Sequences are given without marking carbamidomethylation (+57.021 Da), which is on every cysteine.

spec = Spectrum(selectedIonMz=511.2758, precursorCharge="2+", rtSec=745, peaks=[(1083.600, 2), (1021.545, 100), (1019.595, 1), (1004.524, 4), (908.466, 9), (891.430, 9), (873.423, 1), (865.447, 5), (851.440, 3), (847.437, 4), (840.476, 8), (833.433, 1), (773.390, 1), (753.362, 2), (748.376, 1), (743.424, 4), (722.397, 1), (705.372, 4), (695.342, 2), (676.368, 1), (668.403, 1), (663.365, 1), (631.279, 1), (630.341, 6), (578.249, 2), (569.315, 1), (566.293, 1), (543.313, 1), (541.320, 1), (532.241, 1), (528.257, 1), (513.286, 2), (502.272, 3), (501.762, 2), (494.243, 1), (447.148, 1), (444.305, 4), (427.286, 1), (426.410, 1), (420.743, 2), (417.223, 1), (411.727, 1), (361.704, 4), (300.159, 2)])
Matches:
- LGEYDLRR (confident)
Formula: C44H72N14O14
Monoisotopic mass: 1020.5352 Da
Error: +1.8 ppm
Cleavages seen: 5 of 7
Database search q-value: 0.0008
Order taken from the database: Y4-D5, L6-R7
Peak assignments:
| m/z | ion |
|---|---|
| 300.159 | b3 |
| 361.704 | y5++ |
| 417.223 | y6-H2O++ |
| 427.286 | y3-NH3 |
| 444.305 | y3 |
| 502.272 | p-H2O++ |
| 541.320 | y4-H2O |
| 578.249 | b5 |
| 705.372 | y5-NH3 |
| 722.397 | y5 |
| 833.433 | y6-H2O |
| 847.437 | b7 |
| 851.440 | y6 |
| 891.430 | y7-NH3 |
| 908.466 | y7 |
| 1021.545 | p |

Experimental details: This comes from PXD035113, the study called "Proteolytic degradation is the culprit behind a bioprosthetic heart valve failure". The sample originates from Homo sapiens. Peptides were produced with trypsin as the protease. The experiment used maXis as its mass spectrometer.